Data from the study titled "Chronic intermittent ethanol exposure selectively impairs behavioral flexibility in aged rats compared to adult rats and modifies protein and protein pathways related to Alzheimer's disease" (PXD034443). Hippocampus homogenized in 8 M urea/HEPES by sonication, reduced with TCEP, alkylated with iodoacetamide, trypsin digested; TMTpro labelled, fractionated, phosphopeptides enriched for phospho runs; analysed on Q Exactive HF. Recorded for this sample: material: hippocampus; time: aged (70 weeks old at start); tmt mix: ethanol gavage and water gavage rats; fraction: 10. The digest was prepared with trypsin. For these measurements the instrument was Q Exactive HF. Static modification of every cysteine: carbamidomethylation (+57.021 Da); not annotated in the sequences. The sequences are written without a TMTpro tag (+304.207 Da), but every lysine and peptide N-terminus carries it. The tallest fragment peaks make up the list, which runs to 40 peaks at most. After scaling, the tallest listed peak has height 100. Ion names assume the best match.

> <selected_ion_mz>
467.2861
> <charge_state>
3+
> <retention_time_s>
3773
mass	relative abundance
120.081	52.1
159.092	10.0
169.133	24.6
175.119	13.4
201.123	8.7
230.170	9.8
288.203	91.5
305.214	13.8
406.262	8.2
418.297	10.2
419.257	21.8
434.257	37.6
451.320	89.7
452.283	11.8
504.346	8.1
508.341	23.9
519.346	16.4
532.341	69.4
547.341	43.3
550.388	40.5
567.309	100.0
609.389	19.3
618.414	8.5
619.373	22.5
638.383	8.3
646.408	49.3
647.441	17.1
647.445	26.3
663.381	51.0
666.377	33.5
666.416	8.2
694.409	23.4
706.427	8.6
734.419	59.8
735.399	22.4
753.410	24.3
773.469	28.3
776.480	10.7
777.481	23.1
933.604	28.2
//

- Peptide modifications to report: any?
  No, nothing to report.

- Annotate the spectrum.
  m/z 567.309: b2
m/z 451.320: y1
m/z 120.081: imm F
m/z 550.388: y2
m/z 666.377: b3
m/z 753.410: b4
m/z 735.399: b4-H2O
m/z 647.441: y3
m/z 305.214: tag ion
m/z 452.283: b1
m/z 638.383: a3

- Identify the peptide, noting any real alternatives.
  - FDVSPVK (confident)

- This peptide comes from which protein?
  Vacuolar protein sorting-associated protein 41 homolog (Vps41, A0A8I5ZWM9), residues 96 to 102; number of other genes with the same peptide: 1.

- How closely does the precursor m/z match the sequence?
  Using the theoretical m/z of 467.2862, one obtains an error of -0.2 ppm.

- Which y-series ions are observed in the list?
  y1, y2 and y3.

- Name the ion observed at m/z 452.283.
  The peak at m/z 452.283 comes from b1, that is, the first residue (F), charge 1+.